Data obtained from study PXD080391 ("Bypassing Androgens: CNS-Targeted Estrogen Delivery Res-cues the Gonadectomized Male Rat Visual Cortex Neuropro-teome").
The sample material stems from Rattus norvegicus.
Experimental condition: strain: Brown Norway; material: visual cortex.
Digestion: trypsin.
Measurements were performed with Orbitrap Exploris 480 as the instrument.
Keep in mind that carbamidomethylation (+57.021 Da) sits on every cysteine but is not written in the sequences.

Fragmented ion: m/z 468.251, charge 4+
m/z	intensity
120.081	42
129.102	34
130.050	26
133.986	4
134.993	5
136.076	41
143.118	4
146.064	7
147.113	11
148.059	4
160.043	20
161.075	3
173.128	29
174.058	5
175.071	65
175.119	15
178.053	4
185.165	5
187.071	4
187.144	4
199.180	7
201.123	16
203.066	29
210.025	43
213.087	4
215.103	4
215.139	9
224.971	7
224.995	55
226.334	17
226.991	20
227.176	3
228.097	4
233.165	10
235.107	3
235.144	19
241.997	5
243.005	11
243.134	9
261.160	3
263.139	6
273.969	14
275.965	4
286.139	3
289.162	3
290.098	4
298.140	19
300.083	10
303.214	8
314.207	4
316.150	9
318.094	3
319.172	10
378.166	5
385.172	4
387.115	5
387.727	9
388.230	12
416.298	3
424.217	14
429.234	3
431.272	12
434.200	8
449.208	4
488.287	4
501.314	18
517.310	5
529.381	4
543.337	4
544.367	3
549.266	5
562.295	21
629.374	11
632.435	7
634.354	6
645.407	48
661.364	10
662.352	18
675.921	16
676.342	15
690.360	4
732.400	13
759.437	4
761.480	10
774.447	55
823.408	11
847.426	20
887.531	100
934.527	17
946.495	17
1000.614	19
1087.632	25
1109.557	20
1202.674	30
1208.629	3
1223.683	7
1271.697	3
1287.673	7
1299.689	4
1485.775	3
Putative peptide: VKDFATVYVDAVKDSGR [probable, 90%]
Theoretical neutral mass: 1868.9632 Da; Backbone bonds with an ion: 10 of 16; Observed mass: 1868.975 Da
Matched peaks: 175.119: y(1) +R; 319.172: y(3) +SG; 434.200: y(4) +D; 562.295: y(5) +K; 661.364: y(6) +V; 732.400: y(7) +A; 847.426: y(8) +D; 424.217: y(8)²⁺; 946.495: y(9) +V; 1109.557: y(10) +Y; 1208.629: y(11) +V; 662.352: b(6); 634.354: a(6); 120.081: imm F; 136.076: imm Y
Apparently also in the isolation window: DSDSILETLQRK, 3+, precursor 468.92. Ions: 147.113: y(1); 203.066: b(2); 303.214: y(2); 318.094: b(3); 431.272: y(3); 645.407: y(5); 774.447: y(6); 887.531: y(7); 1000.614: y(8); 1202.674: y(10)